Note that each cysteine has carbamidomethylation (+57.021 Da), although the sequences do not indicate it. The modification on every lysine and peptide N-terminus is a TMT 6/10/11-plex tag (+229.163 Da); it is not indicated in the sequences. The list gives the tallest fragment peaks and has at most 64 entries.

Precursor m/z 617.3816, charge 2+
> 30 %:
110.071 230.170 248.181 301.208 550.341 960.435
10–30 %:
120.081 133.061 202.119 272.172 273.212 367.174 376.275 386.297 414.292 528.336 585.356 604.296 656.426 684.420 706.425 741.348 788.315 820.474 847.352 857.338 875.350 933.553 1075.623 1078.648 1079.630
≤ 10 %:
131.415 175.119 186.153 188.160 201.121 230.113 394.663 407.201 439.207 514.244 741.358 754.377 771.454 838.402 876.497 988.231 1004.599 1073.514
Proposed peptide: AINGVSSK, 0.99
Modifications: only the fixed ones
Elemental formula: C48[13C]8H98N12[15N]2O16
Monoisotopic mass: 1232.7494 Da
Share of listed intensity explained: 45%
Protein: Ephrin type-B receptor 1 (EPHB1, P54762)
Species: Homo sapiens
Measured neutral mass: 1232.749 Da
Termini: one end was not made by the enzyme
Explained peaks: 376.275 is y1, 550.341 is y3, 706.425 is y5, 820.474 is y6, 933.553 is y7, 301.208 is b1, 414.292 is b2, 528.336 is b3, 585.356 is b4, 684.420 is b5, 771.454 is b6, 273.212 is a1, 386.297 is a2, 656.426 is a5, 230.170 is tag ion

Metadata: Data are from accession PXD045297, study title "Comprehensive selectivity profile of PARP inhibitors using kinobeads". The biological source of the sample is Homo sapiens. Lysate mix (HEK293, K-562, placenta, HepG2) incubated with kinobeads and inhibitor dose series (30 uM start, 5-fold dilution); TMT labelled, no offline fractionation, Orbitrap LC-MS/MS. Conditions of this sample: material: lysate mix of HEK293, K-562, HepG2 cells and placenta; method: kinobeads pull-down, TMT labelled. Peptides were generated by digestion with trypsin.